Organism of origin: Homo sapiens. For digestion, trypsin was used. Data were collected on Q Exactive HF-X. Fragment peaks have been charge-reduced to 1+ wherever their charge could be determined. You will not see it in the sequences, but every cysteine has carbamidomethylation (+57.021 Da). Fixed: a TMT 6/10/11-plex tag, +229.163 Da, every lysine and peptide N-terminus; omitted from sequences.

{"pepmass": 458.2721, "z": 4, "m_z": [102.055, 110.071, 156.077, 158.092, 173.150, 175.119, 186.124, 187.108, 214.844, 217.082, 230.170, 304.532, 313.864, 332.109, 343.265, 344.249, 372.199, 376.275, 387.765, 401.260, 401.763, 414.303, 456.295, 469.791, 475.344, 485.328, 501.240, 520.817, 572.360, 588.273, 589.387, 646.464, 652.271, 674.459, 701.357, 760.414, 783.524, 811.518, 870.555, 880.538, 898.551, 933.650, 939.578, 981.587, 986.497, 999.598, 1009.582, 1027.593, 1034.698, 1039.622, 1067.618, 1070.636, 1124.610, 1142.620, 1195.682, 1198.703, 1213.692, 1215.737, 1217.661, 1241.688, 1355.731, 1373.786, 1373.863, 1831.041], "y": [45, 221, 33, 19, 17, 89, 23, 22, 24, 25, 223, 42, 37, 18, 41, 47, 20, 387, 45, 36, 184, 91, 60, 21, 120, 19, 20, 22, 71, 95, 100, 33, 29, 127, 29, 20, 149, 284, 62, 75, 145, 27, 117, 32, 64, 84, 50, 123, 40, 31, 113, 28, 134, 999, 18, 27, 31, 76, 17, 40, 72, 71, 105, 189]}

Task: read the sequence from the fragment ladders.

The precursor ion at m/z 458.2721 carries charge 4+, so its neutral mass is 1829.059 Da.

y ladder, starting at 19.018 for water plus a proton, read from the C-terminus:
y1 376.275: +357.257 = K(+229.16)
y2 475.344: +99.069 = V
y3 589.387: +114.043 = N
Mass difference, last y ion to MH+: 1240.68 = residues left unassigned

b series, read from the N-terminus, beginning at a proton (1.007):
b2 674.459: +673.452 = a gap that could be K(+229.16) + S, after taking off the terminal +229.16
b3 811.518: +137.059 = H
b4 898.551: +87.033 = S
b5 1027.593: +129.042 = E
b6 1142.620: +115.027 = D
b7 1241.688: +99.068 = V
b8 1355.731: +114.043 = N
How far from the last b ion to MH+ minus water? 456.33 = a gap that could be K(+229.16) + V

These steps get as far as (673.452 Da)HSEDVNVK, leaving the gaps open.

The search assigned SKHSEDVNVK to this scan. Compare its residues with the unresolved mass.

The gap of 673.452 is [TMT6plex]-SK[TMT6plex], calculated 673.453.
Calculated mass 1829.062 Da; observed 1829.059 Da.

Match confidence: 0.99
Annotated peaks: 1142.620 b6, 376.275 y1, 811.518 b3, 230.170 cleaved tag, 110.071 imm H, 783.524 a3, 898.551 b4, 1124.610 b6-18, 674.459 b2, 1027.593 b5, 475.344 y2, 589.387 y3, 999.598 a5, 880.538 b4-18, 1355.731 b8, 572.360 y3-17, 870.555 a4, 1009.582 b5-18, 102.055 imm E, 1241.688 b7, 646.464 a2, 1213.692 a7, 217.082 internal SE, 332.109 internal SED